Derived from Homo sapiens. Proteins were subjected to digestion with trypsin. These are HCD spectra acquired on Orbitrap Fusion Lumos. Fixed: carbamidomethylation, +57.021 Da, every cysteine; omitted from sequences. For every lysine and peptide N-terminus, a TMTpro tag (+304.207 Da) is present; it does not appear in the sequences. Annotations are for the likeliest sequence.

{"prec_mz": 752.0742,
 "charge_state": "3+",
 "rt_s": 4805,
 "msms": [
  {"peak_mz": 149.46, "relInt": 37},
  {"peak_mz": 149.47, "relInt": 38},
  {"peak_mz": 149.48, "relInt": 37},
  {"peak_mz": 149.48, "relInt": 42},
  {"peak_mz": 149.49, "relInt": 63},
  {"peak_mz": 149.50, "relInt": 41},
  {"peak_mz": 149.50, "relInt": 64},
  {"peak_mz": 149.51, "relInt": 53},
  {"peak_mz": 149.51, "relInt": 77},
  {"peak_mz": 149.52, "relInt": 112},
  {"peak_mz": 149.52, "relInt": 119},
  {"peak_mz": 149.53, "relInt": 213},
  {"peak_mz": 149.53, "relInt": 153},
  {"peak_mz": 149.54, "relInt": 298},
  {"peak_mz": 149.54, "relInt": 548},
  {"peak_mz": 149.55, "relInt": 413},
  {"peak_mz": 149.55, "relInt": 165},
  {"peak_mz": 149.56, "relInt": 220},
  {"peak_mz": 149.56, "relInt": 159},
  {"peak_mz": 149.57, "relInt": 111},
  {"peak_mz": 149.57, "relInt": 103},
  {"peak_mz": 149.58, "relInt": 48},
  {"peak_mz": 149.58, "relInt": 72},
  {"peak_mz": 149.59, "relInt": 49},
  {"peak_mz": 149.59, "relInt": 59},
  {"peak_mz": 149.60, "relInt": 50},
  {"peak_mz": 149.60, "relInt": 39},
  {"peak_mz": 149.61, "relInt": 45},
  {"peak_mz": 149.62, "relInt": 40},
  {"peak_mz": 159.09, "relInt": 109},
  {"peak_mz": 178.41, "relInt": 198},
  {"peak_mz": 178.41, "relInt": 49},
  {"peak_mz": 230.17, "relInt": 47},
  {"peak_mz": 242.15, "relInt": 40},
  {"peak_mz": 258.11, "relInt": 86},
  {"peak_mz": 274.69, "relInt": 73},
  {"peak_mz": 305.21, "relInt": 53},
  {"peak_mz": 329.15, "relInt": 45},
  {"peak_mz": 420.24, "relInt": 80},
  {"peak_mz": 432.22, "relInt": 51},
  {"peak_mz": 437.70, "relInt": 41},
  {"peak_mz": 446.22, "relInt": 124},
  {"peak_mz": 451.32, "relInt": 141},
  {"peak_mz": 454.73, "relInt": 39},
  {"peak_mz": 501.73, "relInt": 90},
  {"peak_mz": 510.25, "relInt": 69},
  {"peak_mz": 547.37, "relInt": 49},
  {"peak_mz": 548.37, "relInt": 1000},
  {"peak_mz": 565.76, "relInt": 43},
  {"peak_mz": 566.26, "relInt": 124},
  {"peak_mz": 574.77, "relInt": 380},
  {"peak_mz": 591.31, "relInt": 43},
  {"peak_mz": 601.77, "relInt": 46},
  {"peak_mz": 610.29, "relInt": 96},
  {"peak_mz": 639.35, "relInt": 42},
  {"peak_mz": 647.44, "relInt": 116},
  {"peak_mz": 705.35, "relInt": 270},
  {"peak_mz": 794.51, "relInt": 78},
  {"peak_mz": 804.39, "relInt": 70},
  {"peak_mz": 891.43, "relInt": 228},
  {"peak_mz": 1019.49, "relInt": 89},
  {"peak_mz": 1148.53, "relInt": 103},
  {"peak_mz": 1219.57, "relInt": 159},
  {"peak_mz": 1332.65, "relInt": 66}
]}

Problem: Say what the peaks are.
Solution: y(1) +K 451.32, y(2) +P 548.37, y(2)(2+) 274.69, y(3) +V 647.44, y(4) +F 794.51, b(1) +N(deam) 420.24, b(3) +NG 591.31, b(4) +N 705.35, b(5) +W 891.43, b(6) +Q 1019.49, b(7) +E 1148.53, b(8) +A 1219.57, b(9) +L 1332.65, int. QEA 329.15, W immonium 159.09, tag ion 305.21

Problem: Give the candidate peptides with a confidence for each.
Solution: N(deam)NGNWQEALQFVPK
P(correct): 90%
Alternatives: NN(deam)GNWQEALQFVPK, 10%

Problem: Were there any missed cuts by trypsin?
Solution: No.

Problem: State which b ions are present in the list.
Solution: b1, b3, b4, b5, b6, b7, b8 and b9.